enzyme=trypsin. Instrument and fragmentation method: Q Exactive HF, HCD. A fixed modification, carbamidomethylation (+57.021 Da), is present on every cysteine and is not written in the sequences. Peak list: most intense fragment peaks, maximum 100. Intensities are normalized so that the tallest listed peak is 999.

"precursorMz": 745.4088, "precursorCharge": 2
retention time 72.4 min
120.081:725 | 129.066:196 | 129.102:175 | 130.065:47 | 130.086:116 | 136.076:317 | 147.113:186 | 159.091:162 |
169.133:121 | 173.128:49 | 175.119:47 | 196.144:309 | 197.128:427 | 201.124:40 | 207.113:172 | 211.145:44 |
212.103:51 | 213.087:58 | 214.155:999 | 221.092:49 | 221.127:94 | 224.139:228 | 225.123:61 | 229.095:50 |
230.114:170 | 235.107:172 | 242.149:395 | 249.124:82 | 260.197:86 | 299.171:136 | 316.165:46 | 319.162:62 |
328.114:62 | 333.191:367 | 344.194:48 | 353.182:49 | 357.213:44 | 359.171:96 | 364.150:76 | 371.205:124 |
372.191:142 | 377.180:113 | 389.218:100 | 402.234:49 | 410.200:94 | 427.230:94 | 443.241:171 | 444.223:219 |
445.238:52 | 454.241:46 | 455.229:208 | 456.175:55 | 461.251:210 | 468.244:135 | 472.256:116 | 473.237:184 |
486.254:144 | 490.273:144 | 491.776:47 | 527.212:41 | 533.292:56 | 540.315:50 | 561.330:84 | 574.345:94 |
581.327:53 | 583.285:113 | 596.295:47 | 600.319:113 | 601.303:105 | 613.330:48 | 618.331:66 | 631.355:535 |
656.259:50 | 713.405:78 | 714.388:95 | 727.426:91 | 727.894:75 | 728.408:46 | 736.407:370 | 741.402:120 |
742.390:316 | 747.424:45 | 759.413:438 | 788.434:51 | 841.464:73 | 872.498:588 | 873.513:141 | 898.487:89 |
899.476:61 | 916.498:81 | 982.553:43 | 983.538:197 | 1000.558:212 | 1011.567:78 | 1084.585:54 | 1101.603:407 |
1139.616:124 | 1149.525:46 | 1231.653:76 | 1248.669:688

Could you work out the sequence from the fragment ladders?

The precursor ion (m/z 745.4088, charge 2+) has a neutral mass of 1488.803 Da.

y series | from C-terminus | start H2O + H+ (19.018):
y1 147.113: +128.095 = K
y2 333.191: +186.078 = W
y3 461.251: +128.060 = Q
y5 631.355: +170.104 = a gap consistent with A + V, or G + L/I
y6 759.413: +128.058 = Q
y7 872.498: +113.085 = L/I
y8 1000.558: +128.060 = Q
y9 1101.603: +101.045 = T
y10 1248.669: +147.066 = F
Remainder from the last y ion to MH+: 241.14 = a gap consistent with L/I + Q

For the b series, read from the N-terminus and start from a proton (1.007):
b2 242.149: +241.142 = a gap consistent with L/I + Q
b3 389.218: +147.069 = F
b5 618.331: +229.113 = a gap consistent with Q + T

Result: (241.142 Da)FTQLQ(170.104 Da)QWK, incomplete where a mass is shown. Mass does not tell L from I, so L stands for either.

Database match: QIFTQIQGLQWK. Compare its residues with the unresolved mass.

QI accounts for the 241.142 gap (calc. 241.143).
GL accounts for the 170.104 gap (calc. 170.106).
The peptide's calculated mass is 1488.809 Da.

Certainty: near certain, 99%
What each peak is: 214.155 [a2] | 120.081 [Imm-F] | 1248.669 [y10] | 872.498 [y7] | 631.355 [y5] | 759.413 [y6] | 1101.603 [y9] | 242.149 [b2] | 736.407 [precursor-H2O++] | 333.191 [y2] | 742.390 [y6-NH3] | 224.139 [b2-H2O] | 444.223 [y3-NH3] | 1000.558 [y8] | 461.251 [y3] | 983.538 [y8-NH3] | 147.113 [y1] | 473.237 [b4-NH3] | 129.102 [y1-H2O] | 443.241 [y3-H2O] | 230.114 [internal-TQ] | 159.091 [Imm-W] | 372.191 [b3-NH3] | 299.171 [internal-IQG] | 1139.616 [b10-H2O] | 371.205 [b3-H2O] | 472.256 [b4-H2O] | 130.086 [y1-NH3] | 377.180 [internal-FTQ] | 600.319 [b5-H2O] | 601.303 [b5-NH3] | 389.218 [b3] | 359.171 [internal-FTQ-H2O] | 714.388 [b6-NH3] | 221.127 [internal-FT-CO] | 427.230 [internal-QIQG] | 898.487 [b8-H2O] | 249.124 [internal-FT] | 1011.567 [b9-H2O] | 713.405 [b6-H2O] | 1231.653 [y10-NH3] | 841.464 [b7-H2O] | 618.331 [b5] | 225.123 [b2-NH3] | 1084.585 [y9-NH3] | 212.103 [internal-TQ-H2O] | 316.165 [y2-NH3]